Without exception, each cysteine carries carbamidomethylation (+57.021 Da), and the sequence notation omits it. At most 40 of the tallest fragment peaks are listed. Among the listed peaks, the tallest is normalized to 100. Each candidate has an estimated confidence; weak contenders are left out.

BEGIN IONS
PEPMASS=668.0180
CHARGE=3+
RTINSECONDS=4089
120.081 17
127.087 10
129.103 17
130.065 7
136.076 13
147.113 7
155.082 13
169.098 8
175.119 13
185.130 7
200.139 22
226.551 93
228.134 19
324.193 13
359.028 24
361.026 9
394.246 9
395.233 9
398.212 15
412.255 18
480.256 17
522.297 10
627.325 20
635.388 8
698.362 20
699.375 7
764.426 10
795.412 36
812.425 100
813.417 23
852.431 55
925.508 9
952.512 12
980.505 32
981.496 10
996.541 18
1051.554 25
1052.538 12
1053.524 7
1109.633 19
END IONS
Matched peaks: 175.119 = y1 +R, 480.256 = y4 +GTF, 627.325 = y5 +F, 698.362 = y6 +A, 795.412 = y7 +P, 398.212 = y7(2+), 852.431 = y8 +G, 185.130 = b2 +AL, 522.297 = b5 +THV, 635.388 = b6 +I, 764.426 = b7 +E, 980.505 = b9 +TD, 1051.554 = b10 +A, 952.512 = a9, 228.134 = internal AVG, 120.081 = immonium F
Match: ALTHVIETDAVGPAFGTFR - 99%
Modified residues: none; Molecular formula: C91H140N24O27; Monoisotopic mass: 2001.0320 Da; Explained intensity: 40%; Neutral mass: 2001.032 Da; Stretches of unproven order: A1-L2, T3-V5, T8-D9, G16-F18

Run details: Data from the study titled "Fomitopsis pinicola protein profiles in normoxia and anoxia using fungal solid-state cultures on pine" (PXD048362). Taxon: Fomitopsis pinicola. Proteins were proteolysed with trypsin. Instrument = Orbitrap Exploris 480.